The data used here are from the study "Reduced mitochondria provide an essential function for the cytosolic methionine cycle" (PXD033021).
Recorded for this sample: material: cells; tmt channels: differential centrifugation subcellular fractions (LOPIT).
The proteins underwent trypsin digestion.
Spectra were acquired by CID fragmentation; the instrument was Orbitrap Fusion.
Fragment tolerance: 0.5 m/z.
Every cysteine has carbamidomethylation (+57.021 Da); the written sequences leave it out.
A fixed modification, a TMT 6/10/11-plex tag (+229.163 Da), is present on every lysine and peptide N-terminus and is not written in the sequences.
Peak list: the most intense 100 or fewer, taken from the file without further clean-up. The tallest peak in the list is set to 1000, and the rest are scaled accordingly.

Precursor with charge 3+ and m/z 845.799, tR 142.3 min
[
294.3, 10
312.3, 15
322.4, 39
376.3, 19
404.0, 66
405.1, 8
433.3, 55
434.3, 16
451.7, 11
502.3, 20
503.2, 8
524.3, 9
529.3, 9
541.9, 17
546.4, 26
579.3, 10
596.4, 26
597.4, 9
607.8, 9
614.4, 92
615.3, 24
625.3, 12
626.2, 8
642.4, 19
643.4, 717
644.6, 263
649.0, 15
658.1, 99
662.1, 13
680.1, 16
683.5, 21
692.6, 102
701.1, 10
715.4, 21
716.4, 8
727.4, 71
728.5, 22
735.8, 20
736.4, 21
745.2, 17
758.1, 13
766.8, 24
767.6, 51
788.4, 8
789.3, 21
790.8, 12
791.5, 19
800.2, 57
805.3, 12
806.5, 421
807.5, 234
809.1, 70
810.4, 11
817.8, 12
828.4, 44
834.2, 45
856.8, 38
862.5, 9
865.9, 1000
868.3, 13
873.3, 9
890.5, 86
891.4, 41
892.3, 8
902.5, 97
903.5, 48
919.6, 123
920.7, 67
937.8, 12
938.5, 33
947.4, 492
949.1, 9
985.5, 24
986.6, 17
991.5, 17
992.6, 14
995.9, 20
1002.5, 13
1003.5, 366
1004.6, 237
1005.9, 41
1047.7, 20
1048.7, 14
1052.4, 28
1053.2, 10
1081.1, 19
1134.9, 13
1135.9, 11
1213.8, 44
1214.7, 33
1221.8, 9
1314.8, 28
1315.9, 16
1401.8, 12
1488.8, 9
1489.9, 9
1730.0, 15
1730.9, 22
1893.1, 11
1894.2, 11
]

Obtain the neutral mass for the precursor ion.
M = (m/z − 1.00728) × 3 = 2534.375 Da.

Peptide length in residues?
Residues: 19.

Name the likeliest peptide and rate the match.
SPDEMLTPLTSSQIYPLGK
P(correct): 99%

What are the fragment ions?
ion	m/z
y2 +GK	433.3
y3 +L	546.4
y4 +P	643.4
y4²⁺	322.4
y5 +Y	806.5
y5²⁺	404.0
y6 +I	919.6
b5	789.3
b6 +L	902.5
b7 +T	1003.5
b9 +PL	1213.8
b10 +T	1314.8
b10²⁺	658.1
b11 +S	1401.8
b12 +S	1488.8
b14²⁺ +QI	865.9
b15²⁺ +Y	947.4
b7-H2O	985.5
b11-H2O²⁺	692.6
y2+i	434.3
y4+i	644.6
y5+i	807.5
b6+i	903.5
y6+i	920.7
b7-H2O+i	986.6
b7+i	1004.6
b9+i	1214.7
b10+i	1315.9
b12+i	1489.9

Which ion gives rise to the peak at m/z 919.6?
Peak at m/z 919.6, assigned y6: the last 6 residues (IYPLGK), charge 1+.

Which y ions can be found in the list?
y2, y3, y4, y5 and y6.

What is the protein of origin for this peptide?
OST3 / OST6 family (PAPYR_8630, A0ABQ8UDU9), residues 108 to 126.